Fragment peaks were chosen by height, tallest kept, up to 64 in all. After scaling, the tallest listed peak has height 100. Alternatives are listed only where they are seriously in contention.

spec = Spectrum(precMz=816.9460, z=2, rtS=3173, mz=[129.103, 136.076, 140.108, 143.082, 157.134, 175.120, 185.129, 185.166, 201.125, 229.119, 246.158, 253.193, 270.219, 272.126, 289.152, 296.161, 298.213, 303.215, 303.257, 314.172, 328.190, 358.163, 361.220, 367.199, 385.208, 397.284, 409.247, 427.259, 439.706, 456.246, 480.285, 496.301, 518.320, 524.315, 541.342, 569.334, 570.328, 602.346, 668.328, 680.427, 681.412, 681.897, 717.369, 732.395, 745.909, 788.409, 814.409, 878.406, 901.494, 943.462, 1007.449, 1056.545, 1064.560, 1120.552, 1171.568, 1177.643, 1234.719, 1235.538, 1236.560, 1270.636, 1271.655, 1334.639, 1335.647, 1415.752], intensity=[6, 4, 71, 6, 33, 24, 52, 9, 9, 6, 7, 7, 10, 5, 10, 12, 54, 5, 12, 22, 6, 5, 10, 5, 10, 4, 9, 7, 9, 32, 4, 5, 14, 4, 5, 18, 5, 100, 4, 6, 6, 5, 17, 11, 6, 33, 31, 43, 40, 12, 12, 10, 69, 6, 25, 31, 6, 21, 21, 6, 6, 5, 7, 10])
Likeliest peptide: AAEK[+56.0262]LYLADPMKAR
Conf.: 0.90
Chemical formula: C73H121N19O21S | Precursor mass error: +4.2 ppm | Cleavages seen: 10 of 13 | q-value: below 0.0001 | Protein's organism: Homo sapiens | Observed mass: 1631.877 Da
Assignments:
602.346: y(5)
1064.560: y(9)
901.494: y(8)
788.409: y(7)
456.246: b(4)
1177.643: y(10)
175.120: y(1)
569.334: b(5)
717.369: y(6)
732.395: b(6)
385.208: int. AEK[+56.0262]
409.247: int. EK[+56.0262]L-H2O
246.158: y(2)
427.259: int. EK[+56.0262]L
143.082: b(2)
745.909: y(12)++
272.126: b(3)
367.199: int. AEK[+56.0262]-H2O
136.076: immonium Y

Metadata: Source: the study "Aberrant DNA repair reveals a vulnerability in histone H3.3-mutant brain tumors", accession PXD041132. Sample: Homo sapiens. The sample: strain: U2OS; material: cells (histone gel bands from total extract). Proteolysis: trypsin. Recorded with HCD fragmentation (instrument: Q Exactive HF).